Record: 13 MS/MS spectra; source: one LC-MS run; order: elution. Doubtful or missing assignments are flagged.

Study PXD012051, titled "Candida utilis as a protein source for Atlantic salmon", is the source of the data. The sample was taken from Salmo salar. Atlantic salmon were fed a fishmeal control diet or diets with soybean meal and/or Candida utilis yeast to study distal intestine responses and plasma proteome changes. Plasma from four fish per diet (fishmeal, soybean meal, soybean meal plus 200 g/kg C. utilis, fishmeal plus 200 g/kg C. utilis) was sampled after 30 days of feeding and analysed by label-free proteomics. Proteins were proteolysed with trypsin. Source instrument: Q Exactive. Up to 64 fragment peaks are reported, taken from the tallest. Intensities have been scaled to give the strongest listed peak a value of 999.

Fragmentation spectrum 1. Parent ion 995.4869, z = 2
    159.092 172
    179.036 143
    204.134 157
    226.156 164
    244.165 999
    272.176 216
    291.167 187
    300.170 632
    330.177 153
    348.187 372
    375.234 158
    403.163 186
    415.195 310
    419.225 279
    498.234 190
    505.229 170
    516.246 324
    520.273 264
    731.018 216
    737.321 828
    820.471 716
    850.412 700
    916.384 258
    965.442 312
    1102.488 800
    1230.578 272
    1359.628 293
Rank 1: IWDTIEKHDIGC(+57.02)TAGSGK with an M+2 precursor (0.99)
Formula: C85H134N24O29S | Calculated mass: 1986.9469 Da | Bond coverage: 14 of 17 | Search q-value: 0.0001 | Protein's organism: Salmo salar | Order not fixed by the main ion series: I1-W2, G11-C12, G17-K18
Identified fragments: 204.134 = y2+, 291.167 = y3+, 348.187 = y4+, 419.225 = y5+, 520.273 = y6+, 737.321 = y8+, 850.412 = y9+, 965.442 = y10+, 1102.488 = y11+, 1230.578 = y12+, 1359.628 = y13+, 300.170 = b2+, 415.195 = b3+, 516.246 = b4+, 330.177 = y4-H2O+, 498.234 = b4-H2O+, 272.176 = a2+, 403.163 = internal WDT, 159.092 = immonium W

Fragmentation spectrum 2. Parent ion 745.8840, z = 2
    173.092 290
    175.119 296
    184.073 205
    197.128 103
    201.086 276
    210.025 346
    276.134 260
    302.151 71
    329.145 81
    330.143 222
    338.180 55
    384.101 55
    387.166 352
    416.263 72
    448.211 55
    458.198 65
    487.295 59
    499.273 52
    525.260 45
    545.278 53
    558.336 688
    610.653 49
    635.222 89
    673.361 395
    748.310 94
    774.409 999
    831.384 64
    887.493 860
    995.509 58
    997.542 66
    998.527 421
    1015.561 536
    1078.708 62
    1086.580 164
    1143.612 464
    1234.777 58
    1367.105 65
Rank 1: EAFGAQLTDAAAAVR (0.99)
Formula: C64H103N19O22 | Calculated mass: 1489.7525 Da | Bond coverage: 11 of 14 | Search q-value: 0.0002 | Protein's organism: Salmo salar | Termini: one end was not made by the enzyme | Order not fixed by the main ion series: E1-A2, A12-V14
Identified fragments: 175.119 = y1+, 416.263 = y4+, 487.295 = y5+, 558.336 = y6+, 673.361 = y7+, 774.409 = y8+, 887.493 = y9+, 1015.561 = y10+, 1086.580 = y11+, 1143.612 = y12+, 201.086 = b2+, 997.542 = y10-H2O+, 998.527 = y10-NH3+, 499.273 = y10-H2O++, 330.143 = b3-H2O+, 387.166 = b4-H2O+, 458.198 = b5-H2O+, 173.092 = a2+, 276.134 = internal AFG, 329.145 = internal DAAA

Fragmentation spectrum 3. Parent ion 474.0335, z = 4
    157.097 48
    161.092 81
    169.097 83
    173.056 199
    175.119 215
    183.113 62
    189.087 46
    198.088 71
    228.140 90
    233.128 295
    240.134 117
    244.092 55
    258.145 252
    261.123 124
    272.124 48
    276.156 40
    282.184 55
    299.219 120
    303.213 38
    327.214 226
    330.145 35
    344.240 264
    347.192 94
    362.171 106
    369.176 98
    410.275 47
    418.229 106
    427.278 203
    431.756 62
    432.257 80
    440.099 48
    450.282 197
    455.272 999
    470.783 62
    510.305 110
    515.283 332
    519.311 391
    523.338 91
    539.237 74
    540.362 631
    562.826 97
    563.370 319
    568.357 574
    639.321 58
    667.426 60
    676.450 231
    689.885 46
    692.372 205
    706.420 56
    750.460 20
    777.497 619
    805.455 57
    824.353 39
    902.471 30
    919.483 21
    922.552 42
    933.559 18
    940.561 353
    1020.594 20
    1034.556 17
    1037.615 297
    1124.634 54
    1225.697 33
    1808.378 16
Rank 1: RGIQIVTSPYTILFKR with an M+1 precursor (0.99)
Formula: C88H146N24O22 | Calculated mass: 1891.1044 Da | Bond coverage: 13 of 15 | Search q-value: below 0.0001 | Order not fixed by the main ion series: R1-I3
Identified fragments: 175.119 = y1+, 303.213 = y2+, 450.282 = y3+, 563.370 = y4+, 282.184 = y4++, 676.450 = y5+, 777.497 = y6+, 940.561 = y7+, 470.783 = y7++, 1037.615 = y8+, 519.311 = y8++, 562.826 = y9++, 1225.697 = y10+, 327.214 = b3+, 455.272 = b4+, 228.140 = b4++, 568.357 = b5+, 667.426 = b6+, 922.552 = y7-H2O+, 1020.594 = y8-NH3+, 510.305 = y8-H2O++, 750.460 = b7-H2O+, 299.219 = a3+, 427.278 = a4+, 540.362 = a5+, 161.092 = internal TS-CO, 189.087 = internal TS, 233.128 = internal PY-CO, 261.123 = internal PY, 362.171 = internal PYT

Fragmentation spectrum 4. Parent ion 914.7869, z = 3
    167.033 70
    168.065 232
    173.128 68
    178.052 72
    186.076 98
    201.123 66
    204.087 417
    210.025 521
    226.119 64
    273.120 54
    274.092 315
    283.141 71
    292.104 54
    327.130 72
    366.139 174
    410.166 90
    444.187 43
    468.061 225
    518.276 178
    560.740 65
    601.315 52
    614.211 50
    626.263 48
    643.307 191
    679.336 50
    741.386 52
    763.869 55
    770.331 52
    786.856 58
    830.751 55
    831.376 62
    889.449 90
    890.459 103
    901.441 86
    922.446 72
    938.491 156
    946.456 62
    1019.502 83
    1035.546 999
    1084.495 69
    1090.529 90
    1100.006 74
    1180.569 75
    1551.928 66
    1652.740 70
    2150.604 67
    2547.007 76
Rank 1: SGQSFM(+15.99)IDGKLPDNTVPGSSSNIFVK with an M+1 precursor (0.55) or none of these (0.45)
Identified fragments: 938.491 = y9+, 1035.546 = y10+, 518.276 = y10++, 273.120 = b3+, 1180.569 = b11+, 327.130 = internal PDN

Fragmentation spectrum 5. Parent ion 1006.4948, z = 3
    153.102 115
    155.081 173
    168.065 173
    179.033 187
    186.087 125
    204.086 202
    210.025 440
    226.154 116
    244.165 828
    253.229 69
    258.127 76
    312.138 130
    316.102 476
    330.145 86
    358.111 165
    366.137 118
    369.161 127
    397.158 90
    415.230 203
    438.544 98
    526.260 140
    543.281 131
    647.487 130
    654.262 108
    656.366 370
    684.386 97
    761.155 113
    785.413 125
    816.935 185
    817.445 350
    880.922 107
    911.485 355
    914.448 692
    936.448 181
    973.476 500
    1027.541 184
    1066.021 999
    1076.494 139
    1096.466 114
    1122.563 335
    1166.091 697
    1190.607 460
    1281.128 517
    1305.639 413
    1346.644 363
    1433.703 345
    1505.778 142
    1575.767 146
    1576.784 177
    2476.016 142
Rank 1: AVGPMTESLGEGQGQAAKDYIEELQGNPK (0.90)
Formula: C128H205N35O47S | Calculated mass: 3016.4448 Da | Bond coverage: 11 of 28 | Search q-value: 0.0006 | Protein's organism: Salmo salar | Termini: one end was not made by the enzyme | Order not fixed by the main ion series: A1-E11, G12-A17, G26-N27, P28-K29
Identified fragments: 244.165 = y2+, 415.230 = y4+, 543.281 = y5+, 656.366 = y6+, 785.413 = y7+, 914.448 = y8+, 1027.541 = y9+, 1190.607 = y10+, 1305.639 = y11+, 1433.703 = y12+, 973.476 = y18++, 226.154 = y2-H2O+, 526.260 = y5-NH3+, 936.448 = y17-NH3++, 153.102 = b2-H2O+, 312.138 = internal PMT-H2O, 330.145 = internal PMT

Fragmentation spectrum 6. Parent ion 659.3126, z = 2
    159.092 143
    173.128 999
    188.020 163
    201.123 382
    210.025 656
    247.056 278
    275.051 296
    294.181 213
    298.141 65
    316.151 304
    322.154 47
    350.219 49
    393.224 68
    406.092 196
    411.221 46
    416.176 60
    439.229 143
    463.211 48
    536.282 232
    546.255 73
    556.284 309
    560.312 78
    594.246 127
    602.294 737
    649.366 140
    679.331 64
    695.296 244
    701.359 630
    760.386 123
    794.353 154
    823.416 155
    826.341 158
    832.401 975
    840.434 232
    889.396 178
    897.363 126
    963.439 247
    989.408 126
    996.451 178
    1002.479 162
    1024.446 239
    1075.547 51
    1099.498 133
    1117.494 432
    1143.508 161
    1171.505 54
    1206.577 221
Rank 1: SIDLLDDTEFK + a sodium ion in place of a proton (+21.982 Da) (site open) (0.90)
Protein's organism: Salmo salar
Identified fragments: 294.181 = y2+, 889.396 = y7+, 1002.479 = y8+, 1117.494 = y9+, 201.123 = b2+, 316.151 = b3+, 679.331 = b6+, 794.353 = b7+, 1024.446 = b9+, 1171.505 = b10+, 1099.498 = y9-H2O+, 298.141 = b3-H2O+, 411.221 = b4-H2O+, 173.128 = a2+, 996.451 = a9+

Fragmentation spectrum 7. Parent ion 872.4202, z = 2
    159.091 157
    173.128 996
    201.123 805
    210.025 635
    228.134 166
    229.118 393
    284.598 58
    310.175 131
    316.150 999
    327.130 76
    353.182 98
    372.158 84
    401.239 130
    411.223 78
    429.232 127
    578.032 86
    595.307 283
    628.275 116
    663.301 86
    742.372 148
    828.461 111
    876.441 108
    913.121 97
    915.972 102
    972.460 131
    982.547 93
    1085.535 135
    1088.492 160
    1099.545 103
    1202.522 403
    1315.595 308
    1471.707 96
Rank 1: SIDLLDDTEFK(+27.99)EYK (0.90)
Formula: C78H118N16O29 | Calculated mass: 1742.8251 Da | Bond coverage: 8 of 13 | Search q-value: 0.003 | Protein's organism: Salmo salar | Order not fixed by the main ion series: S1-I2, T8-E9, K11-E12, Y13-K14
Identified fragments: 310.175 = y2+, 595.307 = y4+, 742.372 = y5+, 972.460 = y7+, 1202.522 = y9+, 1315.595 = y10+, 201.123 = b2+, 316.150 = b3+, 429.232 = b4+, 411.223 = b4-H2O+, 173.128 = a2+, 401.239 = a4+, 229.118 = internal ID

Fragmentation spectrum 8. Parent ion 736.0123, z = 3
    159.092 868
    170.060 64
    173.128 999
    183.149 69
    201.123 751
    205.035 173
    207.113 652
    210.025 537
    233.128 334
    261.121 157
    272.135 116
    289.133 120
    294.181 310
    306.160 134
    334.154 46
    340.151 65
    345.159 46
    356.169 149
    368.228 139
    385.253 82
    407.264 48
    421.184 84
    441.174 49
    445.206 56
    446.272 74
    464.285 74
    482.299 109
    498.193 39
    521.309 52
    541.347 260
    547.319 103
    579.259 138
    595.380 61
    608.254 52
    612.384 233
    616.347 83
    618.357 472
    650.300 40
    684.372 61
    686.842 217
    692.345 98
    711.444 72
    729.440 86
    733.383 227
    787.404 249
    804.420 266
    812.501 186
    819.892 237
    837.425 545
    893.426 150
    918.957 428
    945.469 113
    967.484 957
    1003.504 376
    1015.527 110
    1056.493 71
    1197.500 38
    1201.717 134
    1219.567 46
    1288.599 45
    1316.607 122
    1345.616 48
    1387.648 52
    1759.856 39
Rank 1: SFWFGPNN(+0.98)DKNDVYNIFK (0.30) or SFWFGPNNDKN(+0.98)DVYNIFK (0.30) or SFWFGPN(+0.98)NDKNDVYNIFK (0.25) or none of these (0.15)
The doubt is over which residue is modified.
Protein's organism: Salmo salar
Identified fragments (top candidate): 294.181 = y2+, 407.264 = y3+, 521.309 = y4+, 684.372 = y5+, 819.892 = y14++, 893.426 = y15++, 421.184 = b3+, 207.113 = a2+, 159.092 = immonium W

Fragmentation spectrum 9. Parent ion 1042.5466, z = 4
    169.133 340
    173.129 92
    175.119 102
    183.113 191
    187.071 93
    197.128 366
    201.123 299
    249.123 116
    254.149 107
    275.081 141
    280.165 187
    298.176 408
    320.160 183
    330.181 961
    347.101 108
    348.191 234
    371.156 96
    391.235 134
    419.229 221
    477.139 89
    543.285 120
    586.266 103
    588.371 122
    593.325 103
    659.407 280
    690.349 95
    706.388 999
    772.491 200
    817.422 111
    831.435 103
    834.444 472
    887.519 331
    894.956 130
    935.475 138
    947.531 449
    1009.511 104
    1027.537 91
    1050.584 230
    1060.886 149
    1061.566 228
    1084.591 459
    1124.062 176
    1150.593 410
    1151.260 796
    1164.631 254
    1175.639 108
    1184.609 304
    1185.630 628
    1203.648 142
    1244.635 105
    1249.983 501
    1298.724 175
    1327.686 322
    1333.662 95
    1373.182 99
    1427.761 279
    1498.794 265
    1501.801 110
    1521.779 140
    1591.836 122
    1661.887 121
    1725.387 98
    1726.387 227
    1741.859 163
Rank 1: VTFAPVTPGDTPQRPLQLPMTANAYAEITHLQPGTLYR with an M+2 precursor (0.90)
Formula: C188H294N50O55S | Calculated mass: 4164.1466 Da | Bond coverage: 17 of 37 | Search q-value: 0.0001 | Protein's organism: Salmo salar | Order not fixed by the main ion series: V1-T2, P5-T7, P8-D10, T11-L16, Q17-L18, P19-A24, P33-Y37
Identified fragments: 175.119 = y1+, 706.388 = y6+, 834.444 = y7+, 947.531 = y8+, 1084.591 = y9+, 1185.630 = y10+, 593.325 = y10++, 1298.724 = y11+, 1427.761 = y12+, 1498.794 = y13+, 831.435 = y14++, 1124.062 = y20++, 1244.635 = y22++, 1060.886 = y28+++, 1725.387 = y31++, 1150.593 = y31+++, 201.123 = b2+, 348.191 = b3+, 419.229 = b4+, 817.422 = y7-NH3+, 183.113 = b2-H2O+, 330.181 = b3-H2O+, 173.129 = a2+, 391.235 = a4+, 169.133 = internal PV-CO, 197.128 = internal PV, 249.123 = internal TF, 280.165 = internal PVT-H2O, 298.176 = internal PVT, 320.160 = internal TFA, 371.156 = internal TPGD, 586.266 = internal PMTANA

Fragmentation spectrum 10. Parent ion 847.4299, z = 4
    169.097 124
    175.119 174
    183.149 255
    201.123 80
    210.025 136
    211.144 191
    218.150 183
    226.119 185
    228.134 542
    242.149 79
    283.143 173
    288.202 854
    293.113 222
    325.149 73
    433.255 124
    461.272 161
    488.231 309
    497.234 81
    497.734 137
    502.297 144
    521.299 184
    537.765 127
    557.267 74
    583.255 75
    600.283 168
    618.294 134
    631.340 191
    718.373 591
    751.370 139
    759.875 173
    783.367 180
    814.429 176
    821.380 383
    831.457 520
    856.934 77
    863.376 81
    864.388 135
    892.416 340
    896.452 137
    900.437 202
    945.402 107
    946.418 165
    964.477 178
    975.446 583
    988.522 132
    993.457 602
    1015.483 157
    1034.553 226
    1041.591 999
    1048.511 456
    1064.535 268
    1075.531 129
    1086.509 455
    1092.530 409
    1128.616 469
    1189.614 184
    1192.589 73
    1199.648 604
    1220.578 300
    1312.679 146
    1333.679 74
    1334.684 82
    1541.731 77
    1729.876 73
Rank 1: RIYEGSDATVQLQGFYEEVASPLLSEVDLR with an M+2 precursor (0.99)
Formula: C150H234N38O51 | Calculated mass: 3383.6885 Da | Bond coverage: 17 of 29 | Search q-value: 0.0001 | Protein's organism: Salmo salar | Order not fixed by the main ion series: R1-Y3, E4-D7, Q13-G14, F15-V19, P22-L23, V27-D28
Identified fragments: 175.119 = y1+, 288.202 = y2+, 502.297 = y4+, 631.340 = y5+, 718.373 = y6+, 831.457 = y7+, 1041.591 = y9+, 521.299 = y9++, 1128.616 = y10+, 1199.648 = y11+, 433.255 = b3+, 821.380 = b7+, 892.416 = b8+, 993.457 = b9+, 497.234 = b9++, 1092.530 = b10+, 1220.578 = b11+, 1333.679 = b12+, 759.875 = b14++, 814.429 = y7-NH3+, 975.446 = b9-H2O+, 488.231 = b9-H2O++, 537.765 = b10-H2O++, 751.370 = b14-NH3++, 1064.535 = a10+, 1192.589 = a11+, 183.149 = internal PL-CO, 201.123 = internal TV, 211.144 = internal PL, 228.134 = internal VQ, 242.149 = internal QL, 293.113 = internal YE, 497.734 = b9++ 13C, 1334.684 = b12+ 13C

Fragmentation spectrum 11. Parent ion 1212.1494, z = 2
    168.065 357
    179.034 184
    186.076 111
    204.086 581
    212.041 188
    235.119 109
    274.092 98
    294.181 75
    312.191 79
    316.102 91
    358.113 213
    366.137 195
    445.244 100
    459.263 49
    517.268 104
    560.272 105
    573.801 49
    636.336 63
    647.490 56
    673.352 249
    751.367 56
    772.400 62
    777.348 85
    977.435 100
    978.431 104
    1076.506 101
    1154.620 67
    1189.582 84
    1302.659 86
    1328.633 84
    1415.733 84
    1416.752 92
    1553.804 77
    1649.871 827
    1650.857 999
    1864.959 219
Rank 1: LPTFVDVPHLLLVAEMEGVEGR with an M+2 precursor (0.99)
Formula: C110H177N27O32S | Calculated mass: 2420.2774 Da | Bond coverage: 12 of 21 | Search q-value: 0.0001 | Protein's organism: Salmo salar | Order not fixed by the main ion series: P2-T3, V5-D6, P8-H9, A14-E15, M16-E17, G18-R22
Identified fragments: 517.268 = y5+, 777.348 = y7+, 977.435 = y9+, 1076.506 = y10+, 1189.582 = y11+, 1302.659 = y12+, 1415.733 = y13+, 1649.871 = y15+, 1154.620 = y21++, 312.191 = b3+, 459.263 = b4+, 673.352 = b6+, 294.181 = b3-H2O+, 445.244 = internal PTFV, 560.272 = internal PTFVD, 978.431 = y9+ 13C

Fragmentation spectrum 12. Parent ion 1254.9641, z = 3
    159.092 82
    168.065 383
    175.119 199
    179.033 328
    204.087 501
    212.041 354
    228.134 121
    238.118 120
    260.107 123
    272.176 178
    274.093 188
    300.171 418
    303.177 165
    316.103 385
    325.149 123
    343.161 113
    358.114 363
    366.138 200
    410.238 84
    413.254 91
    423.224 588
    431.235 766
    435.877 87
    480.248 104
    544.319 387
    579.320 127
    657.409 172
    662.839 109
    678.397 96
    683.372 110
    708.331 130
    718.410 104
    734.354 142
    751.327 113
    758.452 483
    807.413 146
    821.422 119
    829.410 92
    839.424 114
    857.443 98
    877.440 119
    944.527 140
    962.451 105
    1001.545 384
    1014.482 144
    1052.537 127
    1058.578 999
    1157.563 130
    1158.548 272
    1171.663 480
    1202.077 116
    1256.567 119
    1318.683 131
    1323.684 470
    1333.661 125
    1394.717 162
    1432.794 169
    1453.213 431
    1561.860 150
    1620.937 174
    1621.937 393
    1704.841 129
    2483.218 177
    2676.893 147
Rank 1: INPSASLSSPPLN(+0.98)GVVEVYC(+57.02)DQGGFLGGWTLIQQR with an M+2 precursor (0.60) or INPSASLSSPPLNGVVEVYC(+57.02)DQGGFLGGWTLIQQR with an M+3 precursor (0.20) or INPSASLSSPPLNGVVEVYC(+57.02)DQ(+0.98)GGFLGGWTLIQQR with an M+2 precursor (0.05)
The extra dalton could be deamidation or an isotope peak.
Protein's organism: Salmo salar
Identified fragments (top candidate): 175.119 = y1+, 303.177 = y2+, 431.235 = y3+, 544.319 = y4+, 657.409 = y5+, 758.452 = y6+, 944.527 = y7+, 1001.545 = y8+, 1058.578 = y9+, 1171.663 = y10+, 1432.794 = y13+, 228.134 = b2+, 683.372 = b7+, 857.443 = b9+, 839.424 = b9-H2O+, 1318.683 = b14-H2O+, 343.161 = internal PSAS, 423.224 = internal PPLN(+0.98), 480.248 = internal PPLN(+0.98)G, 159.092 = immonium W

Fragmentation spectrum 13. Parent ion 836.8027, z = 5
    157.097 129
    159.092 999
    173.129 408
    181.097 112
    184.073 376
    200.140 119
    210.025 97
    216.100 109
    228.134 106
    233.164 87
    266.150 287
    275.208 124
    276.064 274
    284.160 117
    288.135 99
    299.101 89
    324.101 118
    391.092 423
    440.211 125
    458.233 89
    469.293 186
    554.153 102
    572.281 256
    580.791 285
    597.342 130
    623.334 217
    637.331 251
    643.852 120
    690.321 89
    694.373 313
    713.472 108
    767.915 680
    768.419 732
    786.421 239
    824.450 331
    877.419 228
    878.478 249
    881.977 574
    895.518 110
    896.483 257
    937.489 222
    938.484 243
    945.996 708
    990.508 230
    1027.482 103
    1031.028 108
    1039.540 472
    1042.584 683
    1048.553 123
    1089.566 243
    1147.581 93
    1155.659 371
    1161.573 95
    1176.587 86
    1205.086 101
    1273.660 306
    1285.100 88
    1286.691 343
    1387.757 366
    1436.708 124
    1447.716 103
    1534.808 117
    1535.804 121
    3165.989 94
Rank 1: SSPSVLFTHYTNLYC(+57.02)DDTWENLFTMLFQGLQGHKK with an M+2 precursor (0.50) or SSPSVLFTHYTNLYC(+57.02)DDTWEN(+0.98)LFTMLFQGLQGHKK with an M+1 precursor (0.40)
The extra dalton could be deamidation or an isotope peak.
Protein's organism: Salmo salar
Identified fragments (top candidate): 275.208 = y2+, 469.293 = y4+, 597.342 = y5+, 895.518 = y8+, 1042.584 = y9+, 1155.659 = y10+, 1286.691 = y11+, 643.852 = y11++, 1387.757 = y12+, 694.373 = y12++, 1534.808 = y13+, 767.915 = y13++, 824.450 = y14++, 945.996 = y16++, 1089.566 = y18++, 458.233 = b5+, 1447.716 = b13+, 878.478 = y8-NH3+, 937.489 = y16-NH3++, 440.211 = b5-H2O+, 938.484 = b9-H2O+, 200.140 = internal NL-CO, 216.100 = internal TN, 228.134 = internal NL, 266.150 = internal PSV-H2O, 276.064 = internal C(+57.02)D, 284.160 = internal PSV, 288.135 = internal TW, 324.101 = internal YC(+57.02), 391.092 = internal C(+57.02)DD, 554.153 = internal YC(+57.02)DD, 159.092 = immonium W, 768.419 = y13++ 13C, 1535.804 = y13+ 13C